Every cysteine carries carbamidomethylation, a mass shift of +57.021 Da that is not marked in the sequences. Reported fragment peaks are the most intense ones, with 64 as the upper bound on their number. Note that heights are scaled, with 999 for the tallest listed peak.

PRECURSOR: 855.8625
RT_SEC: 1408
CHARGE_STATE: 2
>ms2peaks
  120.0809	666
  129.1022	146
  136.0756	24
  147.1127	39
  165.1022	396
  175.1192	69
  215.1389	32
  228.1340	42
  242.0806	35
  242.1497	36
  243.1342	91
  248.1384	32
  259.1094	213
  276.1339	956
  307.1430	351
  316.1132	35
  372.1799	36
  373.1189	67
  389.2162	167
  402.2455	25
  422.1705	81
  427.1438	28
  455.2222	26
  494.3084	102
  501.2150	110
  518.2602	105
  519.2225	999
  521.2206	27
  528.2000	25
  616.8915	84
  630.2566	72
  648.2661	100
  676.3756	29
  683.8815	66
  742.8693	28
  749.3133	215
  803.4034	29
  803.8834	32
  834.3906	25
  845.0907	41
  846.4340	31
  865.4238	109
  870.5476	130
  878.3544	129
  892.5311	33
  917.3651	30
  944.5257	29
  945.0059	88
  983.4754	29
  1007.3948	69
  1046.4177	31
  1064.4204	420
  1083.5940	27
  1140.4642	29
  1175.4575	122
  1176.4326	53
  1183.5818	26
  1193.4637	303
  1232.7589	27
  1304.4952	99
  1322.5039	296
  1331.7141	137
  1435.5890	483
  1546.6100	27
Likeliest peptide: FQLEEGEETEPDCK
Certainty: confident
Elemental formula: C71H107N17O30S
Error: +0.8 ppm
Bond coverage: 12 of 13
From protein: Coilin (COIL, P38432)
Location: 114-127
Precursor neutral mass: 1709.710 Da
Residues whose order the peaks leave open: F1-Q2
Peak annotations: 519.2225 [y4+], 276.1339 [b2+], 120.0809 [Imm-F], 1435.5890 [y12+], 1064.4204 [y9+], 307.1430 [y2+], 1193.4637 [y10+], 1322.5039 [y11+], 749.3133 [y6+], 259.1094 [b2-NH3+], 389.2162 [b3+], 129.1022 [y1-H2O+], 878.3544 [y7+], 501.2150 [y4-H2O+], 518.2602 [b4+], 648.2661 [y5+], 1304.4952 [y11-H2O+], 243.1342 [int(LE)], 422.1705 [y3+], 630.2566 [y5-H2O+], 1007.3948 [y8+], 373.1189 [int(PDC)], 1176.4326 [y10-NH3+], 147.1127 [y1+], 242.1497 [int(QL)], 316.1132 [int(EEG)], 248.1384 [a2+], 215.1389 [int(LE-CO)], 1546.6100 [b13-H2O+]

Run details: Species: Homo sapiens. The sample: run type: fraction series; strain: Hep3B; material: cells; health: hepatocellular carcinoma; method: Q Exactive, data-dependent LC-MS/MS; fraction: fraction 9. Fragmentation used: HCD.